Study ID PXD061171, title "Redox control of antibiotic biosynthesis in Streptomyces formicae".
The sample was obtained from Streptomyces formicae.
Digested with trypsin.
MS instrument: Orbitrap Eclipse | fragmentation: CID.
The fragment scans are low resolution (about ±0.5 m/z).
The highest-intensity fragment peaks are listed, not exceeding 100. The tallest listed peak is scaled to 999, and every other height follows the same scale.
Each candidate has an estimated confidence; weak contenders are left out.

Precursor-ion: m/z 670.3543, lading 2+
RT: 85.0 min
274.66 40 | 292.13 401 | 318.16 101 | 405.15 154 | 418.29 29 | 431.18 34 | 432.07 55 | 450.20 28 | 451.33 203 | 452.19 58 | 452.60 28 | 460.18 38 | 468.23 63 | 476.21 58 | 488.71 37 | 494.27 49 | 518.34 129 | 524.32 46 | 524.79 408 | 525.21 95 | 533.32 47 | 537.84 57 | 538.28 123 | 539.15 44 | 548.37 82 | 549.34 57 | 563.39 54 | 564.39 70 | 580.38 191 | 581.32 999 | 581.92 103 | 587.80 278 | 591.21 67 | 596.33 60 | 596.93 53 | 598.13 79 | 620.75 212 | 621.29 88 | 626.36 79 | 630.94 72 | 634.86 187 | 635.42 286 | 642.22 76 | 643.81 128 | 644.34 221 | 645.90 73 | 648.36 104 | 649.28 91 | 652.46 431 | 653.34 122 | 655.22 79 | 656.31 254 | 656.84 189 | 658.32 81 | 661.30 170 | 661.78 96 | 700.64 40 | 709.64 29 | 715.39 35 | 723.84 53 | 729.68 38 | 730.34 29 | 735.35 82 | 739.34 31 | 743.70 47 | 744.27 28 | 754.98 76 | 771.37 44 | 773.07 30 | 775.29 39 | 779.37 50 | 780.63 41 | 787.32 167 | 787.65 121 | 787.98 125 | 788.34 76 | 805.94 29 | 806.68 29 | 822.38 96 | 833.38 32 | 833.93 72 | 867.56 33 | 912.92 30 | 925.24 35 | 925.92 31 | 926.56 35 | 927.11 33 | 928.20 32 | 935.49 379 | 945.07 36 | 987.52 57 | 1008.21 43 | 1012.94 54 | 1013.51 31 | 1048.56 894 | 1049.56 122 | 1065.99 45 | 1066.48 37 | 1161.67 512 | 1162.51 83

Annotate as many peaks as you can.
292.13: y2 +LC(+57.02)
405.15: y3 +I
591.21: y4 +W
648.36: y5 +G
735.35: y6 +S
822.38: y7 +S
518.34: b3 +(+304.21)-GGV
935.49: b7
1048.56: b8 +I
1161.67: b9 +L
661.30: p-H2O^2+
1049.56: b8 isotope
1162.51: b9 isotope

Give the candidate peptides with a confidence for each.
1. (+304.21)-GGVSSGWILC(+57.02) 0.99

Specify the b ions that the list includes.
b3, b7, b8 and b9.

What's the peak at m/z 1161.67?
What appears at m/z 1161.67 is b9, namely the first 9 residues (GGVSSGWIL), charge 1+.

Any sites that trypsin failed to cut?
Zero missed sites.

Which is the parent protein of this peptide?
Secreted protein (KY5_2904c, A0A291Q8G6), residues 126 to 135.